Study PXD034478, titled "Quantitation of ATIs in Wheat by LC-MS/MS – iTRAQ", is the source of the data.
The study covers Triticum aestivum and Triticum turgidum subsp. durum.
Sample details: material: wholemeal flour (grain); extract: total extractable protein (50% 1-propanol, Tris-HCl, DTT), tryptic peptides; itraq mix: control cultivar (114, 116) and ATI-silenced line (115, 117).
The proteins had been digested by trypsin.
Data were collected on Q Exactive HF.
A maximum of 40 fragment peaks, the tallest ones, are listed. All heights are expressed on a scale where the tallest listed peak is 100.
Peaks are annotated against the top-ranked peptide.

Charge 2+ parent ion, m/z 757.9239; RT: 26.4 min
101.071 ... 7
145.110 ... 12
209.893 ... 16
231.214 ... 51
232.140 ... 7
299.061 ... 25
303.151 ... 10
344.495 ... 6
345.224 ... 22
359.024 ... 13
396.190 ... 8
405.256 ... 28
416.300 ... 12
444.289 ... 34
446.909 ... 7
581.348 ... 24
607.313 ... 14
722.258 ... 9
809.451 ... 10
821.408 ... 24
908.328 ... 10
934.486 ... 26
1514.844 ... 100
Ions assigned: 405.256 (y2) | 607.313 (y4) | 821.408 (y6) | 934.486 (y7) | 232.140 (b1) | 345.224 (b2) | 444.289 (b3) | 581.348 (b4) | 809.451 (b6) | 416.300 (a3)
Sequence: [iTRAQ4plex]-SLVHLDVSDNK[iTRAQ4plex]
Confidence: near certain, 99%
Mods: an iTRAQ 4-plex tag on the N-terminus and an iTRAQ 4-plex tag on K11
Elemental formula: C60[13C]6H111N17[15N]2O21
Calculated monoisotopic mass: 1513.8344 Da
Precursor error: -0.8 ppm
Matched intensity: 42%
Bonds covered: 8 of 10
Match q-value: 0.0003
Precursor neutral mass: 1513.833 Da